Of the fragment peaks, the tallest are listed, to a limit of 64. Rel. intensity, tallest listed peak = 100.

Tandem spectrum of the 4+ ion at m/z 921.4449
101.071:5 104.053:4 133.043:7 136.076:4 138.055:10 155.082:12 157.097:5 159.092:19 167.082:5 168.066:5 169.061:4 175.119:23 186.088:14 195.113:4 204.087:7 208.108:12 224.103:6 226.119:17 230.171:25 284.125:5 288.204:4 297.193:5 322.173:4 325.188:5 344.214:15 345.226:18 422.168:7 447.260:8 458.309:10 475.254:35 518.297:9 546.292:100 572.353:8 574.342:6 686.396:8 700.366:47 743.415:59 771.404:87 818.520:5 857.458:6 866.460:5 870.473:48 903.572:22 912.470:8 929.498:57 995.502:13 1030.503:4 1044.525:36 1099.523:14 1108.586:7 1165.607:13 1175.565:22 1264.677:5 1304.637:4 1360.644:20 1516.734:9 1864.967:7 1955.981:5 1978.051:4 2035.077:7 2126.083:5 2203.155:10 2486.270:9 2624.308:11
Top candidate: (+229.16)-NMAPGAVC(+57.02)S(+79.97)PGESK(+229.16)ELGVGQMDWGNNLGLR
Confidence in the match: 0.95
Modifications: a TMT 6/10/11-plex tag on the N-terminus, carbamidomethylation on C8, phosphorylation on S9 and a TMT 6/10/11-plex tag on K14 | Precursor mass error: -0.1 ppm | Share of listed intensity explained: 82% | Cleavages seen: 21 of 29 | Taxon: Homo sapiens | Neutral mass: 3681.750 Da | Order not fixed by the main ion series: P4-G5, P10-E12, S13-L16, G17-V18, G19-Q20
Identified fragments: immonium Q at 101.071 | immonium M at 104.053 | immonium C(cam) at 133.043 | internal PG at 155.082 | internal GV at 157.097 | immonium W at 159.092 | y1 at 175.119 | internal GQ at 186.088 | internal APG at 226.119 | cleaved tag at 230.171 | internal PGE at 284.125 | y2 at 288.204 | internal PGAV at 325.188 | b1 at 344.214 | y3 at 345.226 | a2 at 447.260 | y4 at 458.309 | b2 at 475.254 | a3 at 518.297 | b3 at 546.292 | y5 at 572.353 | internal ESK(+229.16) at 574.342 | y6 at 686.396 | b5 at 700.366 | y7 at 743.415 | b6 at 771.404 | internal PGESK(+229.16)E at 857.458 | b7 at 870.473 | y8-17 at 912.470 | y8 at 929.498 | b8 at 1030.503 | y9 at 1044.525 | b9-98 at 1099.523 | y10 at 1175.565 | y12 at 1360.644 | y14 at 1516.734 | b15-98 at 1955.981 | b17-98 at 2126.083 | y18 at 2203.155 | y21 at 2486.270

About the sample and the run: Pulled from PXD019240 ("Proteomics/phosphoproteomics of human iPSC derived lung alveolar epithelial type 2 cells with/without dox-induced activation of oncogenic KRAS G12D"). Origin (species): Homo sapiens. Conditions of this sample: strain: iPSC line with NKX2-1 GFP and SFTPC tdTomato reporters; material: iPSC-derived alveolar epithelial type 2 cells; genotype: doxycycline-inducible KRAS G12D in AAVS1; extract: phosphopeptide enrichment; tmt mix: doxycycline vs vehicle. Protease used: trypsin. The measurements were made on Q Exactive HF-X. Charge deconvolution was applied to those fragments whose charge was readable.